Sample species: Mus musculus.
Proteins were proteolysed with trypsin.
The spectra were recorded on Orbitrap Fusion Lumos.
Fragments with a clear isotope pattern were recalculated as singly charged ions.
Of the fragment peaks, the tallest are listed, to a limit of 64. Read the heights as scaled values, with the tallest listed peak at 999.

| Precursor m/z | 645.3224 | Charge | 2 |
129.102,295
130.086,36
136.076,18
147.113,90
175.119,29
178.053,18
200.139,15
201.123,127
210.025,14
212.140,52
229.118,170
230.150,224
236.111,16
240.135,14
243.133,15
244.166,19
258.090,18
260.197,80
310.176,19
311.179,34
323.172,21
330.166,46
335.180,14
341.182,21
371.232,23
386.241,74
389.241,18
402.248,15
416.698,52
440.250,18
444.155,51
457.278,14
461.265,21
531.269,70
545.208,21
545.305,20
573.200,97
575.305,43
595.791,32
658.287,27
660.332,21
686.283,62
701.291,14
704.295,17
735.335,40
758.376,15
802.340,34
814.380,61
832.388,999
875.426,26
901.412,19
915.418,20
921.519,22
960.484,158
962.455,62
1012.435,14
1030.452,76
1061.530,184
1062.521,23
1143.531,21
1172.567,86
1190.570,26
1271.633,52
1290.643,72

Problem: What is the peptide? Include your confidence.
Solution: {"VETKPC[Carbamidomethyl]GEELK": "firm"}

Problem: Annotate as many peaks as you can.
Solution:
| m/z | ion |
|---|---|
| 129.102 | y1-H2O |
| 130.086 | y1-NH3 |
| 147.113 | y1 |
| 201.123 | a2 |
| 212.140 | int TK-H2O |
| 229.118 | b2 |
| 230.150 | int TK |
| 243.133 | int EL |
| 258.090 | int PC[Carbamidomethyl] |
| 260.197 | y2 |
| 330.166 | b3 |
| 371.232 | y3-H2O |
| 389.241 | y3 |
| 416.698 | y7++ |
| 440.250 | b4-H2O |
| 444.155 | int PC[Carbamidomethyl]GE |
| 531.269 | y9++ |
| 573.200 | int PC[Carbamidomethyl]GEE |
| 575.305 | y5 |
| 595.791 | y10++ |
| 686.283 | int PC[Carbamidomethyl]GEEL |
| 735.335 | y6 |
| 814.380 | y7-H2O |
| 832.388 | y7 |
| 901.412 | b8 |
| 960.484 | y8 |
| 1012.435 | b9-H2O |
| 1030.452 | b9 |
| 1061.530 | y9 |
| 1143.531 | b10 |
| 1172.567 | y10-H2O |
| 1190.570 | y10 |

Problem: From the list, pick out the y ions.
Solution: y1, y2, y3, y5, y6, y7, y8, y9 and y10.

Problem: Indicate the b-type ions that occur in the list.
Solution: b2, b3, b8, b9 and b10.